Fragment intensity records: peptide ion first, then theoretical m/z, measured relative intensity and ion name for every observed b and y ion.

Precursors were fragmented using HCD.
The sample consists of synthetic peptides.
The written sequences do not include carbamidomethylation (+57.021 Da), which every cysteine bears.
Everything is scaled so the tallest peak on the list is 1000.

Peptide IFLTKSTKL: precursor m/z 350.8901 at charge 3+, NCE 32
132.102 | 410 "y1"; 260.197 | 480 "y2"; 261.160 | 360 "b2"; 288.689 | 60 "y5++"; 339.213 | 200 "y6++"; 361.245 | 210 "y3"; 395.755 | 80 "y7++"; 448.277 | 570 "y4";
460.284 | 30 "b8++"; 469.289 | 80 "y8++"; 576.372 | 420 "y5"; 677.419 | 1000 "y6"; 790.503 | 180 "y7"

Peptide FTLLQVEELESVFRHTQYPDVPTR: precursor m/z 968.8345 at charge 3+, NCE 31
175.119 | 120 "y1"; 249.123 | 220 "b2"; 362.207 | 140 "b3"; 373.219 | 120 "y3"; 472.288 | 1000 "y4"; 475.292 | 110 "b4"; 587.315 | 40 "y5"; 603.350 | 40 "b5";
684.367 | 120 "y6"; 685.352 | 70 "y11++"; 758.886 | 30 "y12++"; 808.421 | 30 "y13++"; 831.461 | 40 "b7"; 847.431 | 30 "y7"; 851.937 | 90 "y14++"; 916.458 | 130 "y15++";
960.504 | 70 "b8"; 965.507 | 20 "b16++"; 973.000 | 130 "y16++"; 1029.536 | 40 "b17++"; 1037.521 | 140 "y17++"; 1076.537 | 70 "y9"; 1102.043 | 350 "y18++"; 1151.577 | 350 "y19++";
1215.606 | 240 "y20++"; 1217.108 | 300 "b20++"; 1272.148 | 100 "y21++"; 1328.690 | 70 "y22++"; 1831.909 | 40 "y15"

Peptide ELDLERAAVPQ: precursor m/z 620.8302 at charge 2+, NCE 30
147.076 | 100 "y1"; 243.134 | 10 "b2"; 244.129 | 1000 "y2"; 343.198 | 30 "y3"; 358.161 | 10 "b3"; 641.373 | 20 "y6"; 756.389 | 10 "b6"; 770.416 | 30 "y7";
883.500 | 20 "y8"; 898.463 | 100 "b8"; 997.531 | 560 "b9"; 998.527 | 280 "y9"

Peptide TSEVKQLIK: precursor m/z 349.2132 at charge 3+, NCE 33
147.113 | 1000 "y1"; 187.144 | 20 "y3++"; 189.087 | 740 "b2"; 260.197 | 340 "y2"; 315.221 | 60 "y5++"; 318.130 | 40 "b3"; 364.755 | 130 "y6++"; 373.281 | 210 "y3";
417.198 | 20 "b4"; 429.276 | 20 "y7++"; 472.792 | 90 "y8++"; 501.340 | 260 "y4"; 629.434 | 410 "y5"; 673.352 | 30 "b6"; 728.503 | 270 "y6"; 857.545 | 30 "y7"